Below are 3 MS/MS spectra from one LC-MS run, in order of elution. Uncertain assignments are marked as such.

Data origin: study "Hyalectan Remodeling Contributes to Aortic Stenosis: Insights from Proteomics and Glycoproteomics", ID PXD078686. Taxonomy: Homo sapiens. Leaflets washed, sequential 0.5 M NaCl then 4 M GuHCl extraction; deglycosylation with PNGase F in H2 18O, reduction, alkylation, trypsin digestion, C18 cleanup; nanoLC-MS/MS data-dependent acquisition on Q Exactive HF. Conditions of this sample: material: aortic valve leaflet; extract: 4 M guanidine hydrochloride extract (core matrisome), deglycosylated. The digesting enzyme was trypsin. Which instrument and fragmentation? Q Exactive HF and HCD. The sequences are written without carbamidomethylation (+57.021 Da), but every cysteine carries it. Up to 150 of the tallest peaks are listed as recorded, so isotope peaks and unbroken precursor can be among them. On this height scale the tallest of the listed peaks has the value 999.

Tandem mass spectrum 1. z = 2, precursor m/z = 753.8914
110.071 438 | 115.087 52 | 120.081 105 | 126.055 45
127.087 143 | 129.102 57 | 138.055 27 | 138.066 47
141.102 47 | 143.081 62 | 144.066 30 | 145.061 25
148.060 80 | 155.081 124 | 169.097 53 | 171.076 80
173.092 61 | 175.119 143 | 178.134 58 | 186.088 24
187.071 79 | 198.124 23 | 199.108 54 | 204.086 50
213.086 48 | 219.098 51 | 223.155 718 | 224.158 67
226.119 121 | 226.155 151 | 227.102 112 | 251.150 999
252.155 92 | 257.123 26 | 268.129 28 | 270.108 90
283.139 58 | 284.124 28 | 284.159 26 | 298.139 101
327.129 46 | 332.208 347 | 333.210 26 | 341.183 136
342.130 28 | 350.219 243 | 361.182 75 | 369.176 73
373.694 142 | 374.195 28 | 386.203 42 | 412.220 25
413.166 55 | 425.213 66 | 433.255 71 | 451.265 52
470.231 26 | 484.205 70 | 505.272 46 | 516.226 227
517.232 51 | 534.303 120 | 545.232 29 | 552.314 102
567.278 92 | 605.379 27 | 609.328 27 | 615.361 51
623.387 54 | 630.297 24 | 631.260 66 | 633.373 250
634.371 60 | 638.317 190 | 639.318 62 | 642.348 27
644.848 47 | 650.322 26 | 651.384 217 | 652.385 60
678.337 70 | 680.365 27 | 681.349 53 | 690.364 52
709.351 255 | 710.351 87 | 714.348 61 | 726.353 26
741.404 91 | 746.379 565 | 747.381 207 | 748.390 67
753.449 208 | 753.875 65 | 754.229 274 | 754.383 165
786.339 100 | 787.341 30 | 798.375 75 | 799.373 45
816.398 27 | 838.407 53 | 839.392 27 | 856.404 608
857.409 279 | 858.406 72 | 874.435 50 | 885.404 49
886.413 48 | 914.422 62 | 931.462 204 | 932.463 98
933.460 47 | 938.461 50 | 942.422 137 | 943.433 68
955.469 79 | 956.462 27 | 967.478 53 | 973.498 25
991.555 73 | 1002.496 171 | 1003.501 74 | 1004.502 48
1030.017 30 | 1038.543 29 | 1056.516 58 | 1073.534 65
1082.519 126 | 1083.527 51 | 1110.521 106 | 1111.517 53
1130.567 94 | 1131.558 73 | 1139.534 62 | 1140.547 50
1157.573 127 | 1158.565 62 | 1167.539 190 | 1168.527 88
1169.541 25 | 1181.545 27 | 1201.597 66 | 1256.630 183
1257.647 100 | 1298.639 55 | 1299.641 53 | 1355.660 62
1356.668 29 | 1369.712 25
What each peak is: 110.071 is imm. H, 115.087 is int(AA-28), 143.081 is int(AA), 148.060 is y1, 199.108 is int(PE-28), 213.086 is int(DP), 219.098 is y2, 223.155 is a2, 224.158 is a2 isotope, 226.155 is int(PK), 227.102 is int(PE), 251.150 is b2, 252.155 is b2 isotope, 298.139 is int(PEA), 332.208 is b3-18, 333.210 is b3-18 isotope, 341.183 is int(PKD), 342.130 is int(DPE), 350.219 is b3, 369.176 is int(PEAA), 413.166 is int(DPEA), 433.255 is b4-18, 451.265 is b4, 516.226 is y5, 517.232 is y5 isotope, 534.303 is b5-18, 552.314 is b5, 567.278 is int(PKDPE), 609.328 is b11^2+, 623.387 is a6, 631.260 is y6, 633.373 is b6-18, 634.371 is b6-18 isotope, 638.317 is int(PKDPEA), 639.318 is int(PKDPEA) isotope, 644.848 is b12^2+, 651.384 is b6, 652.385 is b6 isotope, 680.365 is b13^2+, 856.404 is y8, 857.409 is y8 isotope, 858.406 is y8 2nd isotope, 955.469 is y9, 991.555 is b9, 1056.516 is y10, 1157.573 is y11, 1256.630 is y12, 1369.712 is y13
First choice: HLVTTVPKDPEAAE
Estimated confidence: confident, 99%
Modifications: none | Mass error: -2.9 ppm | Share of listed intensity explained: 49% | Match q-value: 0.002 | Precursor neutral mass: 1505.768 Da

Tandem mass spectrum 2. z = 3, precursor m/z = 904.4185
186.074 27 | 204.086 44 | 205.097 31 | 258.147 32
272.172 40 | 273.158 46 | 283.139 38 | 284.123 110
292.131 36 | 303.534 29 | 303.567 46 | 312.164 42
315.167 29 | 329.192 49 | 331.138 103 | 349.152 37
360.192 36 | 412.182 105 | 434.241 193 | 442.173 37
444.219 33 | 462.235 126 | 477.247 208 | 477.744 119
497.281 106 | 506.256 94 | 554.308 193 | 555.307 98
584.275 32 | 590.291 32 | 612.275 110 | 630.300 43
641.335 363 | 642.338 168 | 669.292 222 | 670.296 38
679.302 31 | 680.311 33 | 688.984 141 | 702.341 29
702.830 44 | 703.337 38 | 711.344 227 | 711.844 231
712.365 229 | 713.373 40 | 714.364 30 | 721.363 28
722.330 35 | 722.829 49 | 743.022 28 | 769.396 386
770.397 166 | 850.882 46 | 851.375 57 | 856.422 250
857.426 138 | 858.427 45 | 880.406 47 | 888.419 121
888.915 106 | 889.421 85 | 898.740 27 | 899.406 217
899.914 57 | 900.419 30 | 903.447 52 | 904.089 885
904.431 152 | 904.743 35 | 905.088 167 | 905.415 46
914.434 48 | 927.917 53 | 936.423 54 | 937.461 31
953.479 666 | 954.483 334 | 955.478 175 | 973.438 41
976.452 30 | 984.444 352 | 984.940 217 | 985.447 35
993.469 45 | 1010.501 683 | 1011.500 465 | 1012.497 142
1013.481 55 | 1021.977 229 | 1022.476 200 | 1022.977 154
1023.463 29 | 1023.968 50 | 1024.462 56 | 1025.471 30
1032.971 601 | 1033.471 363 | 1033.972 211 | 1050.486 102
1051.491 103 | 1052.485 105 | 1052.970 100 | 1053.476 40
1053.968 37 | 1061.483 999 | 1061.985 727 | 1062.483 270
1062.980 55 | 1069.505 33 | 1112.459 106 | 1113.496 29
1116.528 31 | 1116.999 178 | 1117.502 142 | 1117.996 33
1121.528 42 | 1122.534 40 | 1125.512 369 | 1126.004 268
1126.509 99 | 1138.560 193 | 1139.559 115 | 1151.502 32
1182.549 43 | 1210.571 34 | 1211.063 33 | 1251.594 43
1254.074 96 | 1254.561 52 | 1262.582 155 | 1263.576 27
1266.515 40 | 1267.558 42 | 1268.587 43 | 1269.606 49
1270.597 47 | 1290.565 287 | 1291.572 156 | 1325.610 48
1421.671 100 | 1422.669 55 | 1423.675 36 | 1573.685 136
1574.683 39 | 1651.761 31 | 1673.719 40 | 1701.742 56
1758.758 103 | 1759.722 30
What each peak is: none made
First choice: not identified
Precursor neutral mass: 2710.234 Da

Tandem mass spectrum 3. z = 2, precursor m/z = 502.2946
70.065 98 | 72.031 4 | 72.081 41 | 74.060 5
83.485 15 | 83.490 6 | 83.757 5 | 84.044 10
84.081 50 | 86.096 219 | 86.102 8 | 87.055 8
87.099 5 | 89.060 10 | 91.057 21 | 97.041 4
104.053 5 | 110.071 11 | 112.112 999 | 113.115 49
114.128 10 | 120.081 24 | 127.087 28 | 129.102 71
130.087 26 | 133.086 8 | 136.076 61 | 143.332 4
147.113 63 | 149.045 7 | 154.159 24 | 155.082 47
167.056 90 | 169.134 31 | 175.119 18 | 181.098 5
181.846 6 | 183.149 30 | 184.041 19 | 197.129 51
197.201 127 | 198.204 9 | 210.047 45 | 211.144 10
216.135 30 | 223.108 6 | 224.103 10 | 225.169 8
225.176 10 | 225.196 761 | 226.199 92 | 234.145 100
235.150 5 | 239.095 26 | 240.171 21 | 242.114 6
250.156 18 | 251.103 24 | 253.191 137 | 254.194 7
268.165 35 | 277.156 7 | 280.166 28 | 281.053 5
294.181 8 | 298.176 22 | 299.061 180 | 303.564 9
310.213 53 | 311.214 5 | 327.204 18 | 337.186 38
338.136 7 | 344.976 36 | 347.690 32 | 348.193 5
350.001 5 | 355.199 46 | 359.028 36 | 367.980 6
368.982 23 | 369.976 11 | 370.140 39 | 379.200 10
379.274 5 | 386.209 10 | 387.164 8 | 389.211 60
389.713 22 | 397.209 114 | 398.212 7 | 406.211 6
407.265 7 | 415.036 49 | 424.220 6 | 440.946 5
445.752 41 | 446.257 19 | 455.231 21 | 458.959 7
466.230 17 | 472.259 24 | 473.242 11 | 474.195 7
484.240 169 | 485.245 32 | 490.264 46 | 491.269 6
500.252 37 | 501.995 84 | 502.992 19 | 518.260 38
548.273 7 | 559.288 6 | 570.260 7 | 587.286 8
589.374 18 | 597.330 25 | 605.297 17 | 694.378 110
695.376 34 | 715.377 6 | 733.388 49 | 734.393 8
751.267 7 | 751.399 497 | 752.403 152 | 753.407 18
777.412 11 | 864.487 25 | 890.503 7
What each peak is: 70.065 is imm. P, 84.081 is imm. K-17, 86.096 is imm. L/I, 87.099 is imm. L/I isotope, 112.112 is a1, 113.115 is a1 isotope, 127.087 is int(GP-28), 129.102 is y1-18, 130.087 is y1-17, 136.076 is imm. Y, 147.113 is y1, 155.082 is int(GP), 183.149 is int(PL-28), 211.144 is int(PL), 216.135 is y2-18, 223.108 is int(SY-28), 225.196 is a2, 226.199 is a2 isotope, 234.145 is y2, 235.150 is y2 isotope, 251.103 is int(SY), 253.191 is b2, 254.194 is b2 isotope, 268.165 is int(LGP), 280.166 is int(PLS-18), 298.176 is int(PLS), 310.213 is b3, 311.214 is b3 isotope, 338.136 is int(SYS), 347.690 is y6^2+, 348.193 is y6^2+ isotope, 355.199 is int(GPLS), 379.200 is y3-18, 379.274 is a4, 397.209 is y3, 398.212 is y3 isotope, 407.265 is b4, 466.230 is y4-18, 484.240 is y4, 485.245 is y4 isotope, 548.273 is int(PLSYS), 589.374 is b6-18, 597.330 is y5, 694.378 is y6, 695.376 is y6 isotope, 733.388 is y7-18, 734.393 is y7-18 isotope, 751.399 is y7, 752.403 is y7 isotope, 753.407 is y7 2nd isotope, 864.487 is y8
First choice: (+26)-ILGPLSYSK
Estimated confidence: fairly confident, 85%
Modifications: an acetaldehyde adduct on the N-terminus | Mass error: -0.3 ppm | Share of listed intensity explained: 72% | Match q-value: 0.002 | Precursor neutral mass: 1002.575 Da